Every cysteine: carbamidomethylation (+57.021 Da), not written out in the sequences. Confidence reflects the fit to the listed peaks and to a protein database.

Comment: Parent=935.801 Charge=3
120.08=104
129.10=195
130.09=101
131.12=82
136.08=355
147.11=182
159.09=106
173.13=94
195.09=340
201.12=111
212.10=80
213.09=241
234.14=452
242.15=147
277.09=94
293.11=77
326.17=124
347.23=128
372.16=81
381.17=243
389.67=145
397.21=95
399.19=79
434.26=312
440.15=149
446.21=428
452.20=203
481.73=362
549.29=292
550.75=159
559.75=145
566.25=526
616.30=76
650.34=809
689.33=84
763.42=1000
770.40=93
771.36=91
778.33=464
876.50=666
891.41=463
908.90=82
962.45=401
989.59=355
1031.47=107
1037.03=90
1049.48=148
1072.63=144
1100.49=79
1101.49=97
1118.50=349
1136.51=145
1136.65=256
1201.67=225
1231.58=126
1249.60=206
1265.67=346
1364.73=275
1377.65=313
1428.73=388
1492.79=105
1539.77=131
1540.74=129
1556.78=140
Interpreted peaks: 129.10 = y1-H2O; 130.09 = y1-NH3; 136.08 = Imm-Y; 147.11 = y1; 159.09 = Imm-W; 173.13 = int. SL-CO; 195.09 = b2; 201.12 = int. SL; 212.10 = int. NP; 213.09 = int. PD; 234.14 = y2; 242.15 = int. LQ; 277.09 = int. EM[Oxidation]; 293.11 = int. YE; 326.17 = int. PDL; 347.23 = y3; 381.17 = b3; 389.67 = b7^2; 397.21 = int. PDLA; 434.26 = y4; 440.15 = int. YEM[Oxidation]; 446.21 = b8^2; 452.20 = b4; 481.73 = b9^2; 549.29 = y5; 559.75 = b11-H2O^2; 566.25 = b5; 616.30 = b12-H2O^2; 650.34 = y6; 689.33 = b13^2; 763.42 = y7; 778.33 = b7; 876.50 = y8; 891.41 = b8; 908.90 = b16^2; 962.45 = b9; 989.59 = y9; 1031.47 = b10-H2O; 1049.48 = b10; 1072.63 = y10-CH4SO; 1118.50 = b11-H2O; 1136.51 = b11; 1201.67 = y11-CH4SO; 1231.58 = b12-H2O; 1249.60 = b12; 1265.67 = y11; 1364.73 = y12-CH4SO; 1377.65 = b13; 1428.73 = y12; 1492.79 = y13-CH4SO; 1539.77 = y13-NH3; 1556.78 = y13
Interpretation: GHWANPDLASSLQYEM[Oxidation]LLLTDSISK (confidence 99%)
Mods: oxidation on M16; Monoisotopic mass: 2804.3691 Da; Matched intensity: 91%; Bond coverage: 21 of 24; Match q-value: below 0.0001; Residues whose order the peaks leave open: G1-H2, P6-D7, E15-M16

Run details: Peptides were produced with trypsin as the protease. MS/MS on Orbitrap Exploris 480, fragmentation by HCD.